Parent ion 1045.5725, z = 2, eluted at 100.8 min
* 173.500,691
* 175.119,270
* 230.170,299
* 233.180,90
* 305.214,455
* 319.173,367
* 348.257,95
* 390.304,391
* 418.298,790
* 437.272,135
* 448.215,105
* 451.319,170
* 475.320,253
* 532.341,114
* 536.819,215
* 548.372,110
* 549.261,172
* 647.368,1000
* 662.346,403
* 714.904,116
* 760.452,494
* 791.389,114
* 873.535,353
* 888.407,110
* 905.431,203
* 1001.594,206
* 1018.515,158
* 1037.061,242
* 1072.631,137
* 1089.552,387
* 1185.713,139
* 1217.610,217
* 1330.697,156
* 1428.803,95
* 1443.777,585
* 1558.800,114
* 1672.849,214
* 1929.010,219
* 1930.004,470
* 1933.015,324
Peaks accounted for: 175.119: y1 +R, 319.173: y3 +SG, 448.215: y4 +E, 549.261: y5 +T, 662.346: y6 +I, 791.389: y7 +E, 905.431: y8 +N, 1018.515: y9 +L, 1089.552: y10 +A, 1217.610: y11 +Q, 1330.697: y12 +L, 1443.777: y13 +L, 1558.800: y14 +D, 1672.849: y16 +GG, 418.298: b1 +[+304.2071]-L, 475.320: b2 +G, 532.341: b3 +G, 647.368: b4 +D, 760.452: b5 +L, 873.535: b6 +L, 1001.594: b7 +Q, 1072.631: b8 +A, 1185.713: b9 +L, 1428.803: b11 +NE, 888.407: y8-NH3, 390.304: a1, 1037.061: p-NH3(2+), 305.214: whole tag
Top hit: [+304.2071]-LGGDLLQALNEITESGR 99%
Modified residues: a TMTpro tag on the N-terminus
Chemical formula: C83[13C]7H153N23[15N]2O31
Precursor mass error: -1.7 ppm
Explained intensity: 74%
Protein match: Integrin beta (Itgb2, A0A9K3Y824)
Position in protein: 149-165
Organism: Rattus norvegicus
Stretches of unproven order: S15-G16

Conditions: The sample material stems from Rattus norvegicus. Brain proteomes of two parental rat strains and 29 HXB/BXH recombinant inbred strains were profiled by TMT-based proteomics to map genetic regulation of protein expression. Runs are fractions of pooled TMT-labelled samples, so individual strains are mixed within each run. The sample: material: whole brain. The proteins underwent trypsin digestion. Instrument used: Orbitrap Fusion. Fragmentation used: HCD.